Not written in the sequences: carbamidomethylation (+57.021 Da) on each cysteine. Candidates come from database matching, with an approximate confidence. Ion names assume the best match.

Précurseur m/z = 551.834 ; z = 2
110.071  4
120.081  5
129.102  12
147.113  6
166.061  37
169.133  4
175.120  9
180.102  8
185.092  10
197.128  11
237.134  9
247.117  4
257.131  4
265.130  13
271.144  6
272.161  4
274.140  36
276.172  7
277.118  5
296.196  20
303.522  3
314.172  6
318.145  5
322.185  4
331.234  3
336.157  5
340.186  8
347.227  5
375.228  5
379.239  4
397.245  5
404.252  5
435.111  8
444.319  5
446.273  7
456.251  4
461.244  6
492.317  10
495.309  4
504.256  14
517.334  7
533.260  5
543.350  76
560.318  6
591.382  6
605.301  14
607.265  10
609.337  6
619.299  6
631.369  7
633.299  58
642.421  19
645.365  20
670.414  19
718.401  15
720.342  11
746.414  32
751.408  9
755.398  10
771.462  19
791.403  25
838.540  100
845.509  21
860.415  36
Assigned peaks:
110.07 H immonium
129.10 y1-H2O
147.11 y1
166.06 b1
237.13 a2
247.12 b2-H2O
265.13 b2
296.20 int. VPV
347.23 y3
397.25 int. PVVT
492.32 int. PVVPV
543.35 y5
560.32 b5
591.38 int. PVVPVV
642.42 y6
838.54 y8
Candidate sequences:
1. (fo)-HVPVVPVVTK (0.90)
PTMs: formylation on the N-terminus | Formula: C52H87N13O13 | Monoisotopic mass: 1101.6546 Da | Explained intensity: 38% | From protein: Uncharacterized protein (CHLRE_12g556250v5, A8IYS5) | Location: 254-263

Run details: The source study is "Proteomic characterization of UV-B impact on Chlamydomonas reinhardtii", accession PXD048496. The origin of the sample is Chlamydomonas reinhardtii. Sample details: material: cells, membrane-enriched pellet; treatment: UV-B; time: 16 h; medium: High Salt Medium. The proteins underwent trypsin digestion. What were the spectra measured on? Q Exactive HF.